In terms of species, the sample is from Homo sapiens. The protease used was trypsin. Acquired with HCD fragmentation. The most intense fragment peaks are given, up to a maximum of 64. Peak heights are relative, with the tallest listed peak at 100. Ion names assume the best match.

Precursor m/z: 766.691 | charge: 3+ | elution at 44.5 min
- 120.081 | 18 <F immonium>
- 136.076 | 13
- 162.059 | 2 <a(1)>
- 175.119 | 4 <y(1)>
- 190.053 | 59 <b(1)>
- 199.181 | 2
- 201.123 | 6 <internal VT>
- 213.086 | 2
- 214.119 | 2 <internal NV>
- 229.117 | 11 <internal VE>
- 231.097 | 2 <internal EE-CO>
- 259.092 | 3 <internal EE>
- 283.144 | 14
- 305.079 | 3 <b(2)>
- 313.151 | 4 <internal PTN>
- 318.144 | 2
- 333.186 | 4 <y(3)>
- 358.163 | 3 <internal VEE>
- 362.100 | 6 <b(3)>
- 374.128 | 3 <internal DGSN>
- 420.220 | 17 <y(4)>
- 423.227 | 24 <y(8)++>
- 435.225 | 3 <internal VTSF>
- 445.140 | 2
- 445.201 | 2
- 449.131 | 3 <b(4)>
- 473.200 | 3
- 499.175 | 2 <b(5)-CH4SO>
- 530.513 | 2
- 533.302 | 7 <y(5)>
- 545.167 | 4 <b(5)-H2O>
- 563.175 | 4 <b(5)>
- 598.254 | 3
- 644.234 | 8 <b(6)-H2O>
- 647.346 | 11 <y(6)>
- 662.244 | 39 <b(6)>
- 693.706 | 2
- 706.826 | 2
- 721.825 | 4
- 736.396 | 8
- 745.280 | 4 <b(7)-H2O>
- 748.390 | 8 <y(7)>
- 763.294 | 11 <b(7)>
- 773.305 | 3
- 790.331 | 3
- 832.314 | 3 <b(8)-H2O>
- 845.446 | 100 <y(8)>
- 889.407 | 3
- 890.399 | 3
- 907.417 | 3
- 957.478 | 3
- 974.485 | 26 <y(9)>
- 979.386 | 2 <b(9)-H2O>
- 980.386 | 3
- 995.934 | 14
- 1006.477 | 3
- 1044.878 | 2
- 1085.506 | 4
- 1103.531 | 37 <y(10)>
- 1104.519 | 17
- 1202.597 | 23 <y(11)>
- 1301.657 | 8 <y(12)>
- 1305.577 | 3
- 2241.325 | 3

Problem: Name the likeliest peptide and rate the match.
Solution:
* (+42.01)-M(+15.99)DGSNVTSFVVEEPTNISTGR [99%]

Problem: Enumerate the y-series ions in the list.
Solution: y1, y3, y4, y5, y6, y7, y8, y9, y10, y11 and y12.

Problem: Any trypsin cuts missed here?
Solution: No missed cleavages.

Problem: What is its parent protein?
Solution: Proto-oncogene Mas (MAS1, P04201), residues 1 to 21.